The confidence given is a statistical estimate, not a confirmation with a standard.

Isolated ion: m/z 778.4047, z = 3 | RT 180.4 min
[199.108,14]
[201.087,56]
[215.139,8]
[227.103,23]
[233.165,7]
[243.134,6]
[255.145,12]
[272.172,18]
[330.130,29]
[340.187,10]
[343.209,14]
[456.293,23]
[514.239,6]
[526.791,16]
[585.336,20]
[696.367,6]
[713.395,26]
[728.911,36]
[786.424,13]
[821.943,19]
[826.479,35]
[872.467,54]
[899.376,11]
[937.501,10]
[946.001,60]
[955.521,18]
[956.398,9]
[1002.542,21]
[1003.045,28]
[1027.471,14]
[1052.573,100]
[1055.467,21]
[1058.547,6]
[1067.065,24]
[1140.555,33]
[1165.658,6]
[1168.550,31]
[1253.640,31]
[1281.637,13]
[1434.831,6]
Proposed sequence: AEELFTADGVLLPELQELAPR with a sodium ion in place of a proton (+21.982 Da) (unlocalised)
Confidence: very likely, 90%
Organism: Chlorobaculum tepidum
Fragment assignments:
ion	m/z
int. PE-CO	199.108
b2	201.087
int. EL-CO	215.139
int. PE	227.103
int. EL	243.134
y2-NH3	255.145
y2	272.172
b3	330.130
int. LPE	340.187
y3	343.209
y4	456.293
y9^2	526.791
y5	585.336
y6-NH3	696.367
y6	713.395
y14^2	786.424
y15^2	821.943
y7	826.479
y16^2	872.467
b8	899.376
y17^2	946.001
y8	955.521
b9	956.398
y18^2	1002.542
y18^2 isotope	1003.045
a10	1027.471
y9	1052.573
b10	1055.467
y19-NH3^2	1058.547
y19^2	1067.065
a11	1140.555
y10	1165.658
b11	1168.550
a12	1253.640
b12	1281.637
y13	1434.831

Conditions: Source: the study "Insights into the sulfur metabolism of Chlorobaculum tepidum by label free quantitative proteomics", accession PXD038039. Sample organism: Chlorobaculum tepidum TLS. Conditions of this sample: material: whole cell lysate; time: 40 hours post incubation. The peptides result from digestion with trypsin. MS/MS fragmentation: HCD.